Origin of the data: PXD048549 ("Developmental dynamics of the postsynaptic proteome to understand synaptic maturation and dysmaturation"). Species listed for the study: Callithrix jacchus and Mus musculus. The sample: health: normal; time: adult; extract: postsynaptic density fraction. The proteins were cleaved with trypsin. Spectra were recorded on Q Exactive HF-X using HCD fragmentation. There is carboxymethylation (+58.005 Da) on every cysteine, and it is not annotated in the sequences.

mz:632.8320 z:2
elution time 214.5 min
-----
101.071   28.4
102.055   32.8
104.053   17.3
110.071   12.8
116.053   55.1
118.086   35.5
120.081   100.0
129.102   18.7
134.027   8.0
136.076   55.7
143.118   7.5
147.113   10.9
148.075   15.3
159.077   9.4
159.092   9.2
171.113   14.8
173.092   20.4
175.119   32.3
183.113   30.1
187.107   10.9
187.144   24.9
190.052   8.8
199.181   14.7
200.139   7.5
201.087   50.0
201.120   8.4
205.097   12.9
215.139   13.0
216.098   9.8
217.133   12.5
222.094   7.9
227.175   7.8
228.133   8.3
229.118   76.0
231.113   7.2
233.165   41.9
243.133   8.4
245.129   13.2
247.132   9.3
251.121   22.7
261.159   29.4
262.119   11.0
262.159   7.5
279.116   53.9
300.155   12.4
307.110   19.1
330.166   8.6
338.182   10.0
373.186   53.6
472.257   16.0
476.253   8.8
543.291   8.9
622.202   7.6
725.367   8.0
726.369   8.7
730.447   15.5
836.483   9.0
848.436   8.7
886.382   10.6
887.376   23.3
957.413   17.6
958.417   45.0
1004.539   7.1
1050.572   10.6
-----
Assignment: FLSQPFQVAEV
How sure: confident, 99%
Formula: C60H89N13O17
Monoisotopic mass: 1263.6499 Da
Precursor mass error: -0.4 ppm
Bonds covered: 5 of 10
Neutral mass: 1263.649 Da
Peptide ends: one end was not made by the enzyme
Order not fixed by the main ion series: F1-L2, S3-Q4, P5-Q7, V8-A9
What each peak is:
y1+ 118.09
y2+ 247.13
b2+ 261.16
b4+ 476.25
b7+ 848.44
y2-H2O+ 229.12
y3-H2O+ 300.16
a2+ 233.17
int. QPF 373.19
int. PFQV 472.26
int. PFQVA 543.29
imm. Q 101.07
imm. E 102.06
imm. F 120.08